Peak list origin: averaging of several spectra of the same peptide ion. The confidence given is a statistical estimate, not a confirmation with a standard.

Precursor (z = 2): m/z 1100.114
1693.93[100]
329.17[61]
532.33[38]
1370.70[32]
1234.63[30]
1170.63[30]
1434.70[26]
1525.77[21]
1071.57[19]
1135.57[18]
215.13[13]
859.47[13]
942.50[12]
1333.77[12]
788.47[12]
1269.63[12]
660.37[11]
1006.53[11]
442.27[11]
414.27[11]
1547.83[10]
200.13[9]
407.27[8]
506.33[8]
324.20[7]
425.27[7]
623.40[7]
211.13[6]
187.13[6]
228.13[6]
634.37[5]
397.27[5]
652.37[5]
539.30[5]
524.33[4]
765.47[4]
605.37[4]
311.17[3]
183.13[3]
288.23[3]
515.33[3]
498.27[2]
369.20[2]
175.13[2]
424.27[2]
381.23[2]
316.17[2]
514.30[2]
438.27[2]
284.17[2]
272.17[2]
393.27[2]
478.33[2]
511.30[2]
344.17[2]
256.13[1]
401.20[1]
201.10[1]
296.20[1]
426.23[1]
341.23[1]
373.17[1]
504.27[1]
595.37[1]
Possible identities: {"TINIPLLTVVEM[+15.9949]AQQPFLR": "99%"}
Modifications: oxidation on M12; Matched intensity: 50%; Bond coverage: 16 of 18; Protein: Lysosome membrane protein 2 (Scarb2, P27615); Residues: 135-153; Species: Rattus norvegicus; Order not fixed by the main ion series: T1-I2, P16-F17
Assigned peaks: b3 329.17, y4 532.33, y10 1234.63, y12 1434.70, y9 1135.57, b2 215.13, y7 859.47, y11 1333.77, y6 788.47, y5 660.37, y8 1006.53, b4 442.27, a4 414.27, y13 1547.83, b4-NH3 425.27, a2 187.13, b6-H2O 634.37, b6 652.37, b5 539.30, b7 765.47, b3-H2O 311.17, y2 288.23, y4-NH3 515.33, y1 175.13, b4-H2O 424.27, y4-H2O 514.30, b4-NH3 iso1 426.23

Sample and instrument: The biological source of the sample is Rattus norvegicus. The fragmentation method was CID. The fragment scans are low resolution (about ±0.5 m/z).